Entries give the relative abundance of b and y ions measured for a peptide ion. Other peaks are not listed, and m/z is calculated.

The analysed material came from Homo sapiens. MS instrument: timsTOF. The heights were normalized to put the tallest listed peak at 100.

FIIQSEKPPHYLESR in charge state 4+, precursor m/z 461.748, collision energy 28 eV
m=334.17;h=81 <y5^2+>,
m=391.19;h=26 <y3>,
m=451.23;h=25 <y7^2+>,
m=499.76;h=53 <y8^2+>,
m=504.28;h=24 <y4>,
m=563.80;h=69 <y9^2+>,
m=667.34;h=100 <y5>,
m=671.84;h=68 <y11^2+>,
m=735.87;h=49 <y12^2+>,
m=901.45;h=35 <y7>,
m=998.51;h=24 <y8>

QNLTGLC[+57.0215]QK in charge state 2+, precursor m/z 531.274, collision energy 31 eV
m=243.11;h=41 <b2>,
m=356.19;h=18 <b3>,
m=435.20;h=36 <y3>,
m=514.26;h=39 <b5>,
m=548.29;h=28 <y4>,
m=605.31;h=100 <y5>,
m=627.35;h=19 <b6>,
m=706.36;h=94 <y6>,
m=787.38;h=32 <b7>,
m=819.44;h=42 <y7>,
m=915.44;h=20 <b8>,
m=933.48;h=29 <y8>

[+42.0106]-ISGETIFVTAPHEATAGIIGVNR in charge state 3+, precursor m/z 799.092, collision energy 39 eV
m=243.13;h=13 <b2>,
m=289.16;h=24 <y2>,
m=300.16;h=41 <b3>,
m=388.23;h=24 <y3>,
m=429.20;h=33 <b4>,
m=445.25;h=53 <y4>,
m=530.25;h=43 <b5>,
m=558.34;h=24 <y5>,
m=619.34;h=28 <y12^2+>,
m=643.33;h=40 <b6>,
m=667.86;h=90 <y13^2+>,
m=703.38;h=37 <y14^2+>,
m=728.44;h=17 <y7>,
m=753.90;h=37 <y15^2+>,
m=790.40;h=33 <b7>,
m=798.90;h=54 <b15^2+>,
m=799.48;h=19 <y8>,
m=803.44;h=75 <y16^2+>,
m=834.42;h=11 <b16^2+>,
m=862.93;h=29 <b17^2+>,
m=876.97;h=100 <y17^2+>,
m=889.47;h=28 <b8>,
m=900.53;h=66 <y9>,
m=933.52;h=43 <y18^2+>,
m=971.56;h=34 <y10>,
m=976.01;h=54 <b19^2+>,
m=984.04;h=30 <y19^2+>,
m=990.51;h=64 <b9>,
m=1004.52;h=20 <b20^2+>,
m=1048.56;h=37 <y20^2+>,
m=1077.07;h=22 <y21^2+>,
m=1100.61;h=21 <y11>,
m=1120.59;h=30 <y22^2+>,
m=1237.66;h=22 <y12>,
m=1295.66;h=19 <b12>,
m=1334.72;h=51 <y13>,
m=1405.75;h=13 <y14>,
m=1506.80;h=22 <y15>

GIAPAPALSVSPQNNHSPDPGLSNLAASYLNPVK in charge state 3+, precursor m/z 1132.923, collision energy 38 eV
m=242.15;h=69 <b3>,
m=339.20;h=34 <b4>,
m=343.23;h=31 <y3>,
m=410.24;h=38 <b5>,
m=457.28;h=66 <y4>,
m=570.36;h=28 <y5>,
m=578.33;h=100 <b7>,
m=691.41;h=94 <b8>,
m=772.43;h=35 <y15^2+>,
m=778.45;h=24 <b9>,
m=877.51;h=26 <b10>,
m=891.49;h=23 <y8>,
m=927.46;h=46 <b19^2+>,
m=964.55;h=38 <b11>,
m=1047.53;h=52 <y20^2+>,
m=1104.56;h=18 <y21^2+>,
m=1161.58;h=39 <b24^2+>,
m=1217.11;h=21 <y23^2+>,
m=1218.12;h=32 <b25^2+>,
m=1253.64;h=52 <b26^2+>,
m=1260.63;h=25 <y24^2+>,
m=1276.69;h=31 <y12>,
m=1310.16;h=34 <y25^2+>,
m=1353.68;h=44 <y26^2+>,
m=1410.22;h=28 <y27^2+>,
m=1494.26;h=29 <y29^2+>,
m=1543.85;h=19 <y15>,
m=1578.31;h=42 <y31^2+>

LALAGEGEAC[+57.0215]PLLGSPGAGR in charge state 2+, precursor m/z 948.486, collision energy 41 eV
m=298.21;h=79 <b3>,
m=369.25;h=56 <b4>,
m=457.25;h=53 <y5>,
m=544.28;h=61 <y6>,
m=555.31;h=20 <b6>,
m=601.31;h=89 <y7>,
m=714.39;h=39 <y8>,
m=741.38;h=51 <b8>,
m=827.47;h=91 <y9>,
m=924.53;h=75 <y10>,
m=972.45;h=22 <b10>,
m=1069.50;h=33 <b11>,
m=1084.56;h=100 <y11>,
m=1295.67;h=54 <b13>,
m=1341.66;h=33 <y14>,
m=1439.72;h=43 <b15>,
m=1664.83;h=64 <b18>

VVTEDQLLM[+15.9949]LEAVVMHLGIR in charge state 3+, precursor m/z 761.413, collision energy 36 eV
m=288.20;h=44 <y2>,
m=300.19;h=47 <b3>,
m=413.24;h=48 <y7^2+>,
m=458.31;h=43 <y4>,
m=462.78;h=41 <y8^2+>,
m=595.37;h=60 <y5>,
m=619.36;h=67 <y11^2+>,
m=692.88;h=72 <y12^2+>,
m=726.41;h=37 <y6>,
m=805.96;h=36 <y14^2+>,
m=825.48;h=53 <y7>,
m=869.99;h=46 <y15^2+>,
m=898.49;h=33 <b8>,
m=924.54;h=67 <y8>,
m=927.50;h=44 <y16^2+>,
m=992.02;h=67 <y17^2+>,
m=1042.55;h=100 <y18^2+>,
m=1124.62;h=22 <y10>,
m=1384.74;h=28 <y12>

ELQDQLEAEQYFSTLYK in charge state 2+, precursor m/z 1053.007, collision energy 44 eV
m=310.18;h=30 <y2>,
m=371.19;h=19 <b3>,
m=423.26;h=39 <y3>,
m=486.22;h=67 <b4>,
m=524.31;h=49 <y4>,
m=611.34;h=37 <y5>,
m=614.28;h=40 <b5>,
m=727.36;h=100 <b6>,
m=758.41;h=62 <y6>,
m=856.40;h=36 <b7>,
m=921.47;h=35 <y7>,
m=927.44;h=37 <b8>,
m=1049.53;h=27 <y8>,
m=1056.48;h=17 <b9>,
m=1178.57;h=21 <y9>,
m=1184.54;h=14 <b10>,
m=1249.61;h=55 <y10>,
m=1347.61;h=13 <b11>,
m=1378.65;h=50 <y11>,
m=1491.74;h=16 <y12>,
m=1494.67;h=14 <b12>,
m=1581.71;h=21 <b13>,
m=1619.80;h=14 <y13>

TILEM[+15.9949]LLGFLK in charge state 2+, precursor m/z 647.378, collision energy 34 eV
m=215.14;h=94 <b2>,
m=464.29;h=100 <y4>,
m=577.37;h=65 <y5>,
m=604.30;h=64 <b5>,
m=690.45;h=30 <y6>,
m=837.49;h=43 <y7>,
m=887.49;h=33 <b8>,
m=966.53;h=35 <y8>,
m=1079.62;h=58 <y9>

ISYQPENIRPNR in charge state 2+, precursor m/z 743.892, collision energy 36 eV
m=386.21;h=100 <y3>,
m=492.25;h=58 <b4>,
m=542.32;h=52 <y4>,
m=589.30;h=65 <b5>,
m=769.44;h=59 <y6>,
m=898.49;h=57 <y7>,
m=995.54;h=34 <y8>,
m=1101.57;h=41 <b9>,
m=1123.60;h=55 <y9>,
m=1312.66;h=18 <b11>

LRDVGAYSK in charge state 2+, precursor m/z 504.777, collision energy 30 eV
m=234.14;h=35 <y2>,
m=270.19;h=14 <b2>,
m=385.22;h=7 <b3>,
m=397.21;h=14 <y3>,
m=468.25;h=13 <y4>,
m=484.29;h=11 <b4>,
m=525.27;h=15 <y5>,
m=541.31;h=33 <b5>,
m=612.35;h=92 <b6>,
m=624.34;h=4 <y6>,
m=739.36;h=19 <y7>,
m=775.41;h=100 <b7>,
m=862.44;h=32 <b8>,
m=895.46;h=6 <y8>